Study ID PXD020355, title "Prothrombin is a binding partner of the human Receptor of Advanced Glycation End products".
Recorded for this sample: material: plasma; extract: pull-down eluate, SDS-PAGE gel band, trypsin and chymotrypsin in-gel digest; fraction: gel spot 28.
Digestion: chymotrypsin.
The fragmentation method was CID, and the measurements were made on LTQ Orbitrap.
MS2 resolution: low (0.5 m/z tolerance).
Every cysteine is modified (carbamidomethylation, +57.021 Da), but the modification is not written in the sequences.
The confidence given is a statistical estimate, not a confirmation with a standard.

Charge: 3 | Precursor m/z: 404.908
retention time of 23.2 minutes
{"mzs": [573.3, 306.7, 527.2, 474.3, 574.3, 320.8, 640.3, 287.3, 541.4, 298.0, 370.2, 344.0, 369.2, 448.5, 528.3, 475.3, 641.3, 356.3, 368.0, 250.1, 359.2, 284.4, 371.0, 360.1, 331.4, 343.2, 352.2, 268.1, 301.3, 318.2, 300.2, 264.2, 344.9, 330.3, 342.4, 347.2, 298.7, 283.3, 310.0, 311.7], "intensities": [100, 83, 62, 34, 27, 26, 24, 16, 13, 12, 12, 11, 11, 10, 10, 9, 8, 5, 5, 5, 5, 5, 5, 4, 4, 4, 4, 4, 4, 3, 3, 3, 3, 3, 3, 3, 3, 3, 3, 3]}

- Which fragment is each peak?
  y2 +WL (318.2), y3 +R (474.3), y4 +V (573.3), y4++ (287.3), y5++ +L (344.0), b5 (527.2), b5++ (264.2), b6 +L (640.3), b6++ (320.8), b8++ +VR (448.5), b9++ +W (541.4), y3 iso1 (475.3), b5 iso1 (528.3), y4 iso1 (574.3), b6 iso1 (641.3)

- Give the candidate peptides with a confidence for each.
  SPKDVLVRWL
P(correct): 99%
Could also be: none

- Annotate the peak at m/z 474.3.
  What appears at m/z 474.3 is y3, namely the last 3 residues (RWL), charge 1+.

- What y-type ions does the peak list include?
  y2, y3, y4 and y5.

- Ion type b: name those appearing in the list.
  b5, b6, b8 and b9.